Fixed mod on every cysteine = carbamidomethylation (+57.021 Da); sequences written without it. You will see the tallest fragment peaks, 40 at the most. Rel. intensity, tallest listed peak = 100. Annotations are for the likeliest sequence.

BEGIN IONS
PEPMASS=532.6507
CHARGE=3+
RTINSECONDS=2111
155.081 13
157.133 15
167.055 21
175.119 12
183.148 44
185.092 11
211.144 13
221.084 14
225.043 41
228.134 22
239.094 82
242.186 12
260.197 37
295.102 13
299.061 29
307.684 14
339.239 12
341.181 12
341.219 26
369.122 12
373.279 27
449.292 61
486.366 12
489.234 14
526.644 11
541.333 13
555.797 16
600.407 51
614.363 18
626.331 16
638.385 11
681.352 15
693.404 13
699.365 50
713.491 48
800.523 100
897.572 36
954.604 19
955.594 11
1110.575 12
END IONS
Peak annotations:
155.081 → internal GP
183.148 → a2
185.092 → internal PS
211.144 → b2
228.134 → internal LN
242.186 → y2-H2O
260.197 → y2
339.239 → b3
341.181 → b7-H2O++
341.219 → internal LNI
373.279 → y3
449.292 → y8++
486.366 → y4
526.644 → p-H2O+++
555.797 → b11++
600.407 → y5
638.385 → internal PSLNIL
681.352 → b7-H2O
693.404 → y13++
699.365 → b7
713.491 → y6
800.523 → y7
897.572 → y8
954.604 → y9
1110.575 → b11
Shortlist:
1. PLKDTSGPSLNILIK, probability 99%
Modifications: none | Monoisotopic mass: 1594.9294 Da | Matched intensity: 68% | Backbone bonds with an ion: 10 of 14 | Measured neutral mass: 1594.930 Da

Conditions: The sample was obtained from Nicotiana benthamiana. The sample: material: leaf; treatment: biotin labelling; time: 30 min; extract: streptavidin enrichment of biotinylated proteins. Digestion was done with trypsin. Instrument and fragmentation method: Q Exactive, HCD.